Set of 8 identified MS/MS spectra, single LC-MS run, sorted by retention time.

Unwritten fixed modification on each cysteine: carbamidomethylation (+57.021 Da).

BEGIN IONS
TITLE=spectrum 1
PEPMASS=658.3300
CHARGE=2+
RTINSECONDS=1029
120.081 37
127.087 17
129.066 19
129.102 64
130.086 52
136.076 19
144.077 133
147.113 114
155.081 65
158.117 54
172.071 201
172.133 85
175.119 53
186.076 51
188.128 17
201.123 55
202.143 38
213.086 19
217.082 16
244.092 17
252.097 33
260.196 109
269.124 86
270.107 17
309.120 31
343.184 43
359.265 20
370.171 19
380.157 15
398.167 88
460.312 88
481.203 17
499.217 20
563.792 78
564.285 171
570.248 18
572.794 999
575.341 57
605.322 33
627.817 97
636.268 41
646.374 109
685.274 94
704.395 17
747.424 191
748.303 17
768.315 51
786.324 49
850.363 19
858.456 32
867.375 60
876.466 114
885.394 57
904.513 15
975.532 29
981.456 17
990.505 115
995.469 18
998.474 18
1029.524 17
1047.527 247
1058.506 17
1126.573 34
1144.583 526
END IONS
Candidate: [+43.0058]-QPGNETADTVLK (confidence 0.99)
Ions assigned: int. PG-CO (127.087) | y1-H2O (129.102) | y1-NH3 (130.086) | a1 (144.077) | y1 (147.113) | int. PG (155.081) | b1 (172.071) | int. TV (201.123) | int. DT (217.082) | int. NE (244.092) | b2-NH3 (252.097) | y2 (260.196) | b2 (269.124) | b3-NH3 (309.120) | y3 (359.265) | int. PGNE (398.167) | y4 (460.312) | int. PGNET (499.217) | y11-H2O^2+ (563.792) | y11-NH3^2+ (564.285) | int. PGNETA (570.248) | y11^2+ (572.794) | y5 (575.341) | y6 (646.374) | y7 (747.424) | y8-H2O (858.456) | y8 (876.466) | y9 (990.505) | y10-H2O (1029.524) | y10 (1047.527) | y11-H2O (1126.573) | y11 (1144.583)

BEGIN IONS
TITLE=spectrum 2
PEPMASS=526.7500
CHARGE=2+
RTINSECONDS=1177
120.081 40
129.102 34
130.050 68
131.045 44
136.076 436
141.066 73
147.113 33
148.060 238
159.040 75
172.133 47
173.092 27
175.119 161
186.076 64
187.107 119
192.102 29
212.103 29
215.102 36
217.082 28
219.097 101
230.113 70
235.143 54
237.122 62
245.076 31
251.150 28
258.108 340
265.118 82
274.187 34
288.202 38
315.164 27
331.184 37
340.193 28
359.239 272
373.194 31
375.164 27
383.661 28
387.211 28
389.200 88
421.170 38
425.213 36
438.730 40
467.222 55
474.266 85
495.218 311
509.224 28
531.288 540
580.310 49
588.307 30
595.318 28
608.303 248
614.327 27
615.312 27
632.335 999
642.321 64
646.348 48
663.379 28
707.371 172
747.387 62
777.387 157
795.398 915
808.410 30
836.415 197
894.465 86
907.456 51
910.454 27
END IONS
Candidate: [+43.0058]-DVYTGDALR (confidence 0.99)
Ions assigned: a1 (131.045) | Imm-Y (136.076) | b1 (159.040) | y1 (175.119) | a2 (230.113) | int. YT-CO (237.122) | b2 (258.108) | int. YT (265.118) | y2 (288.202) | y3 (359.239) | y7-H2O^2+ (389.200) | b3 (421.170) | y8-H2O^2+ (438.730) | y4 (474.266) | y5 (531.288) | y6-H2O (614.327) | y6-NH3 (615.312) | y6 (632.335) | y7-H2O (777.387) | y7 (795.398) | y8 (894.465)

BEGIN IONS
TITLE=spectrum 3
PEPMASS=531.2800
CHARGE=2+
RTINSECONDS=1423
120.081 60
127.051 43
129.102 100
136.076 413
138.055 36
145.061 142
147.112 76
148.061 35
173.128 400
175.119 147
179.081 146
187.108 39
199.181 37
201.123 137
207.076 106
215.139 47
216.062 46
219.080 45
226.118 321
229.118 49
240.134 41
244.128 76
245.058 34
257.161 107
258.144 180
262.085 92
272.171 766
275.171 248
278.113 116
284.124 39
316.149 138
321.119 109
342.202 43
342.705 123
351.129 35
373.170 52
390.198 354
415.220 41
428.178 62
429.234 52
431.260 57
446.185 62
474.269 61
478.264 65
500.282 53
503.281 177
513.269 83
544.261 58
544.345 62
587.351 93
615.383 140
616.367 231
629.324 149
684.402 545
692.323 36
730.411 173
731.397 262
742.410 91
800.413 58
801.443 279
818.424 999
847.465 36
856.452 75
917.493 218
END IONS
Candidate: [+43.0058]-TVSDLIDQK (confidence 0.99)
Ions assigned: y1-H2O (129.102) | b1 (145.061) | y1 (147.112) | b2-H2O (226.118) | b2 (244.128) | y2-H2O (257.161) | y2-NH3 (258.144) | y2 (275.171) | int. SDL (316.149) | int. DLI (342.202) | y3-NH3 (373.170) | y3 (390.198) | int. VSDL (415.220) | b4-H2O (428.178) | int. SDLI (429.234) | b4 (446.185) | y4 (503.281) | y5 (616.367) | y6 (731.397) | y7-H2O (800.413) | y7 (818.424) | y8 (917.493)

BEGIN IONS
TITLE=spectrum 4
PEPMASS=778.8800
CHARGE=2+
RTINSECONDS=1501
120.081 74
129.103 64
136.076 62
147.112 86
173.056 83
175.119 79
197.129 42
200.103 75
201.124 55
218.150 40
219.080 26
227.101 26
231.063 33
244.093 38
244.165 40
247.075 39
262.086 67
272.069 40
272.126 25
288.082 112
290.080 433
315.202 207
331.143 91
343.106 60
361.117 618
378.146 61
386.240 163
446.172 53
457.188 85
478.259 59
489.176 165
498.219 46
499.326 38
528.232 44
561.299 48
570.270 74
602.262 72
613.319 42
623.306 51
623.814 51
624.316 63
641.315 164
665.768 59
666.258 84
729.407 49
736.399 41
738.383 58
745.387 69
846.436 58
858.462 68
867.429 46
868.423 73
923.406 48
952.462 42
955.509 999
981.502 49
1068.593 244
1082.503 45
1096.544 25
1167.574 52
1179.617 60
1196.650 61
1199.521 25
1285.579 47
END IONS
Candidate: [+43.0058]-DMAQLPETEIAPAK (confidence 0.99)
Ions assigned: y1-H2O (129.103) | y1 (147.112) | int. AQ (200.103) | y2-NH3 (201.124) | y2 (218.150) | int. PE (227.101) | a2 (262.086) | b2-H2O (272.069) | b2 (290.080) | y3 (315.202) | int. MAQ (331.143) | b3-H2O (343.106) | b3 (361.117) | y4 (386.240) | y9^2+ (478.259) | b4 (489.176) | y5 (499.326) | b5 (602.262) | int. PETEIA (641.315) | y7 (729.407) | y8 (858.462) | y9 (955.509) | y10 (1068.593) | y11-NH3 (1179.617) | y11 (1196.650)

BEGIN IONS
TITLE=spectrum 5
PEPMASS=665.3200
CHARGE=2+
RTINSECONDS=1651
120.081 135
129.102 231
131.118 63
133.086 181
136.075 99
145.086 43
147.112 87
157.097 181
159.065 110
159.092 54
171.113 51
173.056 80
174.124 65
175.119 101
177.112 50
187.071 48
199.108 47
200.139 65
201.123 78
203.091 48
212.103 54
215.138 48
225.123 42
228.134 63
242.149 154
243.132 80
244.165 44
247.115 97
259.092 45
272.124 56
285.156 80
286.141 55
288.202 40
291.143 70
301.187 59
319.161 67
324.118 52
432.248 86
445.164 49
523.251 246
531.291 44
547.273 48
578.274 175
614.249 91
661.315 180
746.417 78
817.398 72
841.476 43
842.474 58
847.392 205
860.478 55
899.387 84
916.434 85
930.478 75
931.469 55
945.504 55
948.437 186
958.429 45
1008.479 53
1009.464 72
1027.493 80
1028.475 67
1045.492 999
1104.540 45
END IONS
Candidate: [+43.0058]-LQPTWNDLGDK (confidence 0.90)
Ions assigned: a1 (129.102) | y1 (147.112) | b1 (157.097) | Imm-W (159.092) | int. LG (171.113) | int. GD (173.056) | int. PT (199.108) | b2 (285.156) | int. DLG (286.141) | y3 (319.161) | y4 (432.248) | y9^2+ (523.251) | y5 (547.273) | y10-H2O^2+ (578.274) | y6 (661.315) | y7 (847.392) | y8 (948.437) | y9-NH3 (1028.475) | y9 (1045.492)

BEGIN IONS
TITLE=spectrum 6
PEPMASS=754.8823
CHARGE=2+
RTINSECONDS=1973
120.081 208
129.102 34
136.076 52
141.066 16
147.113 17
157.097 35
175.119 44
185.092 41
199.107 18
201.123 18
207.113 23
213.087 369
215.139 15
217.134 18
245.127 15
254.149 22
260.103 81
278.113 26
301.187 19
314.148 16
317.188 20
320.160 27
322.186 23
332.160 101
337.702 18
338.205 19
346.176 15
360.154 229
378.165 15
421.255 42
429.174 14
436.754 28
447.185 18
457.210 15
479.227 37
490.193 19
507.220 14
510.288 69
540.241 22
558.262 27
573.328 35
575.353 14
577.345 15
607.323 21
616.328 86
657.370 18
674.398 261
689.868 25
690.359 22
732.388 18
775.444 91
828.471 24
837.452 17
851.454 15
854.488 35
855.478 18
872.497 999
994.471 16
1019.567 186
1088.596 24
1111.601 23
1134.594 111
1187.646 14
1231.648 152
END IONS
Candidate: [+43.0058]-SFPDFPTPGVVFR (confidence 0.99)
Ions assigned: Imm-F (120.081) | int. GV-CO (129.102) | int. GV (157.097) | y1 (175.119) | int. PD-CO (185.092) | int. PT (199.107) | int. PD (213.087) | int. FP-CO (217.134) | int. FP (245.127) | int. PGV (254.149) | b2-H2O (260.103) | b2 (278.113) | y2 (322.186) | y6^2+ (337.702) | int. FPT (346.176) | int. FPD (360.154) | y3 (421.255) | y8^2+ (436.754) | int. PDFP (457.210) | b4 (490.193) | int. FPDF (507.220) | y9^2+ (510.288) | y5 (577.345) | y11-H2O^2+ (607.323) | y11^2+ (616.328) | y6-NH3 (657.370) | y6 (674.398) | y12^2+ (689.868) | y7 (775.444) | y8-H2O (854.488) | y8-NH3 (855.478) | y8 (872.497) | y9 (1019.567) | y10 (1134.594) | y11 (1231.648)

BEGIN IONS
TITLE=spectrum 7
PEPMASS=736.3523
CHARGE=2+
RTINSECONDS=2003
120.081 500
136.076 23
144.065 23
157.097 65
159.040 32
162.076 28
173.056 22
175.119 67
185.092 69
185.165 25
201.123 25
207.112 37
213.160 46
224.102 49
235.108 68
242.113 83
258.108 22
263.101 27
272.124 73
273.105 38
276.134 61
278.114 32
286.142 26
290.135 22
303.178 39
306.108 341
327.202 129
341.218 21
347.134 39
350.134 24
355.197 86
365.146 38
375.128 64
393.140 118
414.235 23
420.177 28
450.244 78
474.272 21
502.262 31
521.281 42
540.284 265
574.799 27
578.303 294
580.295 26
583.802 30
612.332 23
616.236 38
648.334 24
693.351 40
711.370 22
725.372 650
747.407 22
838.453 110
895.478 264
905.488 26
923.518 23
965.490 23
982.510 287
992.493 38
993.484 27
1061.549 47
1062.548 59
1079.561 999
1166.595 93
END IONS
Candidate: [+43.0058]-DFSPSGIFGAFQR (confidence 0.99)
Ions assigned: Imm-F (120.081) | int. SP-CO (157.097) | b1 (159.040) | y1 (175.119) | int. SP (185.092) | int. FS-CO (207.112) | int. PSG-H2O (224.102) | int. FS (235.108) | int. PSG (242.113) | int. SPS (272.124) | int. FQ (276.134) | a2 (278.114) | y2 (303.178) | b2 (306.108) | int. PSGI (355.197) | a3 (365.146) | b3-H2O (375.128) | b3 (393.140) | y3 (450.244) | int. PSGIF (502.262) | y4 (521.281) | y10^2+ (540.284) | y11-H2O^2+ (574.799) | y5 (578.303) | y11^2+ (583.802) | b6-H2O (616.236) | y12-H2O^2+ (648.334) | y6 (725.372) | y7 (838.453) | y8 (895.478) | y9-NH3 (965.490) | y9 (982.510) | y10-H2O (1061.549) | y10-H2O 13C (1062.548) | y10 (1079.561) | y11 (1166.595)

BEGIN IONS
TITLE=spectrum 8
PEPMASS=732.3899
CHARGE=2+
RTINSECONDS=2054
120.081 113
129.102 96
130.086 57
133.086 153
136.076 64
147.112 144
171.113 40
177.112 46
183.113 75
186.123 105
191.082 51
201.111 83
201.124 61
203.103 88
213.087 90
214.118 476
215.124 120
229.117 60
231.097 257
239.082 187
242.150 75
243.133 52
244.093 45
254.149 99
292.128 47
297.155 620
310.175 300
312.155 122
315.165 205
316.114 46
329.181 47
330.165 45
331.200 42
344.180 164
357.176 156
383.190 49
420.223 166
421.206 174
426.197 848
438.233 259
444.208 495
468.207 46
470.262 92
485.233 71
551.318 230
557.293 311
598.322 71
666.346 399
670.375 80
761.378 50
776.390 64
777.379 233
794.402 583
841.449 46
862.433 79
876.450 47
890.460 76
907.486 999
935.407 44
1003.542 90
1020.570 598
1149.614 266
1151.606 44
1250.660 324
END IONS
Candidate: [+43.0058]-AVTEILQDIQYK (confidence 0.99)
Ions assigned: y1-H2O (129.102) | y1-NH3 (130.086) | Imm-Y (136.076) | y1 (147.112) | int. VT-H2O (183.113) | a2 (186.123) | int. VT (201.124) | int. TE-CO (203.103) | int. TE-H2O (213.087) | b2 (214.118) | b2 13C (215.124) | int. DI (229.117) | int. TE (231.097) | int. LQ (242.150) | int. EI (243.133) | int. QD (244.093) | int. QY (292.128) | b3-H2O (297.155) | y2 (310.175) | int. VTE-H2O (312.155) | b3 (315.165) | int. VTE (330.165) | int. TEI (344.180) | int. LQD (357.176) | y3-H2O (420.223) | y3-NH3 (421.206) | b4-H2O (426.197) | y3 (438.233) | b4 (444.208) | int. ILQD (470.262) | int. QDIQ (485.233) | y4 (551.318) | b5 (557.293) | y5 (666.346) | b6 (670.375) | y6-H2O (776.390) | y6-NH3 (777.379) | y6 (794.402) | y7-NH3 (890.460) | y7 (907.486) | y8-NH3 (1003.542) | y8 (1020.570) | y9 (1149.614) | y10 (1250.660)

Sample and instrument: Sample origin: Homo sapiens. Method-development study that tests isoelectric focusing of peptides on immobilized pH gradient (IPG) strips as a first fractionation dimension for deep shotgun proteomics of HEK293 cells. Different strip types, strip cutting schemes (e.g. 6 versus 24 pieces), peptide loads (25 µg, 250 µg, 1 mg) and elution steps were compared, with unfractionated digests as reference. Sample details: run type: fraction series; strain: HEK293; material: cells; fraction: 03. The protein sample was treated with trypsin for digestion. Fragmentation technique: HCD.